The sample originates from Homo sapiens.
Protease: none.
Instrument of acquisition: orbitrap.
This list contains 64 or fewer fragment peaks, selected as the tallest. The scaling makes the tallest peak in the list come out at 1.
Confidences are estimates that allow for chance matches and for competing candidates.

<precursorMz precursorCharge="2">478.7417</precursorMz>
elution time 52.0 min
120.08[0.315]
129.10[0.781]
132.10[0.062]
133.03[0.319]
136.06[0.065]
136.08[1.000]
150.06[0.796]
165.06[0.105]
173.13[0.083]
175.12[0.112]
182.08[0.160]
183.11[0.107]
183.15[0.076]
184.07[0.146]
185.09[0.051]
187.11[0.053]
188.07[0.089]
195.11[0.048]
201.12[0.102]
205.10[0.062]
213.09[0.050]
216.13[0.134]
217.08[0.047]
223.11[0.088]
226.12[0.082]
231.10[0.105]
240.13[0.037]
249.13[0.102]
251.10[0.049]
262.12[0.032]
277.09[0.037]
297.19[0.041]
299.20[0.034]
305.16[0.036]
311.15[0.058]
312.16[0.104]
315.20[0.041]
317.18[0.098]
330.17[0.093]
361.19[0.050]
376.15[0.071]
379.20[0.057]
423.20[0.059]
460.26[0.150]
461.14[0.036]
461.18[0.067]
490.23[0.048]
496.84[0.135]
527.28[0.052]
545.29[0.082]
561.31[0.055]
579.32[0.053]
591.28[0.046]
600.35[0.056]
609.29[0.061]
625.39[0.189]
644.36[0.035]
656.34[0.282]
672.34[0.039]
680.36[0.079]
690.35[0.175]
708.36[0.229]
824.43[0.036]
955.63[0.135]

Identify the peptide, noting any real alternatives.
YSKVTEVM 95%

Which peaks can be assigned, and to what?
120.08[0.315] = ?
129.10[0.781] = ?
132.10[0.062] = ?
133.03[0.319] = ?
136.06[0.065] = ?
136.08[1.000] = Y immonium
150.06[0.796] = y1
165.06[0.105] = ?
173.13[0.083] = ?
175.12[0.112] = ?
182.08[0.160] = ?
183.11[0.107] = ?
183.15[0.076] = ?
184.07[0.146] = ?
185.09[0.051] = ?
187.11[0.053] = ?
188.07[0.089] = ?
195.11[0.048] = ?
201.12[0.102] = ?
205.10[0.062] = ?
213.09[0.050] = ?
216.13[0.134] = ?
217.08[0.047] = ?
223.11[0.088] = a2
226.12[0.082] = ?
231.10[0.105] = ?
240.13[0.037] = ?
249.13[0.102] = y2
251.10[0.049] = b2
262.12[0.032] = ?
277.09[0.037] = ?
297.19[0.041] = int(SKV-H2O)
299.20[0.034] = ?
305.16[0.036] = ?
311.15[0.058] = ?
312.16[0.104] = int(VTE-H2O)
315.20[0.041] = int(SKV)
317.18[0.098] = ?
330.17[0.093] = int(VTE)
361.19[0.050] = b3-H2O
376.15[0.071] = ?
379.20[0.057] = b3
423.20[0.059] = ?
460.26[0.150] = b4-H2O
461.14[0.036] = ?
461.18[0.067] = ?
490.23[0.048] = ?
496.84[0.135] = ?
527.28[0.052] = ?
545.29[0.082] = ?
561.31[0.055] = b5-H2O
579.32[0.053] = b5
591.28[0.046] = ?
600.35[0.056] = ?
609.29[0.061] = ?
625.39[0.189] = ?
644.36[0.035] = ?
656.34[0.282] = ?
672.34[0.039] = ?
680.36[0.079] = a6
690.35[0.175] = b6-H2O
708.36[0.229] = b6
824.43[0.036] = ?
955.63[0.135] = ?

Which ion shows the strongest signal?
The identity of the m/z 136.08 peak is Y immonium: the immonium ion of tyrosine.

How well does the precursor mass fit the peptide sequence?
Against the calculated m/z of 478.7415, the error is +0.4 ppm.